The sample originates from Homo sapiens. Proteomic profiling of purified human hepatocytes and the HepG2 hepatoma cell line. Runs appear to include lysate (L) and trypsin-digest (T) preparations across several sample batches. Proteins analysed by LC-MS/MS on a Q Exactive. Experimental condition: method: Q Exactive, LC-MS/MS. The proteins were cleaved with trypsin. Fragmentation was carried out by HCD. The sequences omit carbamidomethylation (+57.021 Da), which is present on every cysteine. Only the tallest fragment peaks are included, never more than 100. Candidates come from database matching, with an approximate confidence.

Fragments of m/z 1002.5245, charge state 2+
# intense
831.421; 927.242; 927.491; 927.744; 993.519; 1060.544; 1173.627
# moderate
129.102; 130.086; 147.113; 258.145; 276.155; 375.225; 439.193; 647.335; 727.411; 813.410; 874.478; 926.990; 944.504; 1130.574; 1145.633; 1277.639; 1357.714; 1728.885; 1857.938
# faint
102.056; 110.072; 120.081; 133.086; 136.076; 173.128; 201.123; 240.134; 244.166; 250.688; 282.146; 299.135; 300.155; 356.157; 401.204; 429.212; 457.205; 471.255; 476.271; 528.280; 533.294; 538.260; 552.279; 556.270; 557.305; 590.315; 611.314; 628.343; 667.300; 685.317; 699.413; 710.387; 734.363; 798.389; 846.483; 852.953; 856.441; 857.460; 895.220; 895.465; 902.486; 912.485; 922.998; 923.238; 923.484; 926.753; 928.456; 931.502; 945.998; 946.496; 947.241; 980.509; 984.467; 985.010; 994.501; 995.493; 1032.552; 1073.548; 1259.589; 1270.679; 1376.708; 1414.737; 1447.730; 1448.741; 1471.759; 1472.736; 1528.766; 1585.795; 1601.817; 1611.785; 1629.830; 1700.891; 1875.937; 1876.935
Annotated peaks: y1 +K 147.113, y2 +E 276.155, y3 +V 375.225, y4 +T 476.271, y5 +G 533.294, y6 +G 590.315, y7 +G 647.335, y8 +S 734.363, y9 +P 831.421, y10 +L 944.504, y11 +E 1073.548, y12 +G 1130.574, y13 +F 1277.639, y14 +V 1376.708, y17++ +TRA 852.953, y18++ +V 902.486, y19++ +S 945.998, b3 +(ac)-ASV 300.155, b4 +T 401.204, b5 +R 557.305, b6 +A 628.343, b7 +V 727.411, b8 +F 874.478, b9 +G 931.502, b10 +E 1060.544, b11 +L 1173.627, b12 +P 1270.679, b13 +S 1357.714, b14 +G 1414.737, b15 +G 1471.759, b16 +G 1528.766, b17 +T 1629.830, b18 +V 1728.885, b19 +E 1857.938, y1-H2O 129.102, y1-NH3 130.086, y2-H2O 258.145, y9-H2O 813.410, b3-H2O 282.146, b6-NH3 611.314, b7-NH3 710.387, b8-NH3 857.460, b18-NH3++ 856.441, a7 699.413, a8 846.483, a10 1032.552, a11 1145.633, a18 1700.891, precursor-H2O++ 993.519, int VT-CO 173.128, int VT 201.123, int PSGG 299.135, int PSGGG 356.157, int PSGGGT 457.205, immonium E 102.056, immonium F 120.081, y19++ iso1 946.496
Top hit: (ac)-ASVTRAVFGELPSGGGTVEK, secure, 99%
PTMs: acetylation on the N-terminus
Precursor error: +1.0 ppm
Explained intensity: 68%
Bonds covered: 19 of 19
Protein: Galactose mutarotase (GALM, Q96C23)
Protein's organism: Homo sapiens
Stretches of unproven order: none